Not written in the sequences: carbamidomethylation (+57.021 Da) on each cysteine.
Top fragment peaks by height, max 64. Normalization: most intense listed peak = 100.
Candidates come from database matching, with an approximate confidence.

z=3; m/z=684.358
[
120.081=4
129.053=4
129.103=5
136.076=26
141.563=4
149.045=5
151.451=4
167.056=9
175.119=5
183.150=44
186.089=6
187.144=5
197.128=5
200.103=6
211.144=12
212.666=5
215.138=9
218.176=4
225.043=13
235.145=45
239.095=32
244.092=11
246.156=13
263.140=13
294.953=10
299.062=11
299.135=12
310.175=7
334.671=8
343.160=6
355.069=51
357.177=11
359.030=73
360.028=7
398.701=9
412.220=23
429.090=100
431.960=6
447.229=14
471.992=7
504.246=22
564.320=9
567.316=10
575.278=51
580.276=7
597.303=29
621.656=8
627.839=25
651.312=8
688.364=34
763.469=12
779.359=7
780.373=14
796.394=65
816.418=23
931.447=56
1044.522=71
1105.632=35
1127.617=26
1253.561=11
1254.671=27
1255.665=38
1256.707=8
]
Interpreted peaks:
175.119  y1 +R
246.156  y2 +A
504.246  y4 +EE
575.278  y5 +A
688.364  y6 +L
816.418  y7 +Q
931.447  y8 +D
1044.522  y9 +I
1254.671  y11 +PI
627.839  y11++
299.135  b3 +PSN
412.220  b4 +I
597.303  b6 +GQ
796.394  b8 +AQ
580.276  b6-NH3
651.312  b7-NH3
779.359  b8-NH3
357.177  int(IDQ)
567.316  int(PIIDQ)
1255.665  y11 isotope
Candidate peptides:
1. PSNIGQAQPIIDQLAEEAR selected as M+1 | 90%
Modifications: none
Molecular formula: C87H144N26O31
Explained intensity: 43%
Bonds covered: 12 of 18
Taxon: Homo sapiens
Observed mass: 2050.052 Da (M+1 peak)
Stretches of unproven order: P1-N3, G5-Q6, A7-Q8, P9-I10

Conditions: The sample was taken from Homo sapiens. The protease here was trypsin. Fragmentation method: HCD.